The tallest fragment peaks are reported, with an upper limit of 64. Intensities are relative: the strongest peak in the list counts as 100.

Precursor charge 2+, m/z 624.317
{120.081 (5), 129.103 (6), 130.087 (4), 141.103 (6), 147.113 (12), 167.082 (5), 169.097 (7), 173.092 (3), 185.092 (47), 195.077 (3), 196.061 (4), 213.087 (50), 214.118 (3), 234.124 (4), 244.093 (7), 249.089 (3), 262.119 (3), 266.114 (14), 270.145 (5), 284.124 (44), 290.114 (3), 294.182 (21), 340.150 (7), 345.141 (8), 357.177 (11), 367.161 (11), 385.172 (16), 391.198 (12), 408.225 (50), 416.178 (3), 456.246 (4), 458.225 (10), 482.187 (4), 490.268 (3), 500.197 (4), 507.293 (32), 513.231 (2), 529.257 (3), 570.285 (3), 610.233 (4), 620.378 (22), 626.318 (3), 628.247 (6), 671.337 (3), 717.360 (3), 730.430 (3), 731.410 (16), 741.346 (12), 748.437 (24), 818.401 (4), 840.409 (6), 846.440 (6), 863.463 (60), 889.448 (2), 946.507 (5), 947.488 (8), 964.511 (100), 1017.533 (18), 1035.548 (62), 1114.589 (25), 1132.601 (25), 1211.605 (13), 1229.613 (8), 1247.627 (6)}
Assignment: DPATDQLVNFK, very strong
Molecular formula: C55H86N14O19
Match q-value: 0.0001
Peak labels:
- 120.081: F immonium
- 129.103: y_1-H2O
- 130.087: y_1-NH3
- 141.103: internal PA-CO
- 147.113: y_1
- 169.097: internal PA
- 173.092: internal AT
- 185.092: a_2
- 195.077: b_2-H2O
- 213.087: b_2
- 214.118: internal VN
- 234.124: internal NF-CO
- 244.093: internal DQ
- 262.119: internal NF
- 266.114: b_3-H2O
- 270.145: internal PAT
- 284.124: b_3
- 294.182: y_2
- 345.141: internal TDQ
- 357.177: a_4
- 367.161: b_4-H2O
- 385.172: b_4
- 391.198: y_3-NH3
- 408.225: y_3
- 416.178: internal ATDQ
- 456.246: internal DQLV
- 458.225: internal TDQL
- 482.187: b_5-H2O
- 490.268: y_4-NH3
- 500.197: b_5
- 507.293: y_4
- 513.231: internal PATDQ
- 620.378: y_5
- 626.318: internal PATDQL
- 731.410: y_6-NH3
- 741.346: b_7
- 748.437: y_6
- 840.409: b_8
- 846.440: y_7-NH3
- 863.463: y_7
- 946.507: y_8-H2O
- 947.488: y_8-NH3
- 964.511: y_8
- 1017.533: y_9-H2O
- 1035.548: y_9
- 1114.589: y_10-H2O
- 1132.601: y_10
- 1247.627: precursor

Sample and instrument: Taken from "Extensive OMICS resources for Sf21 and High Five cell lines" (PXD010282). Organisms in this study: Spodoptera frugiperda and Trichoplusia ni. Sample conditions: strain: High Five; material: cells; extract: tryptic peptides, high pH reversed-phase prefractionated; method: MaxQuant Andromeda peak list, HCD FTMS. The digest was prepared with trypsin. These are deconvoluted peaks, so an ion of higher charge, the precursor included, can appear at its 1+ m/z.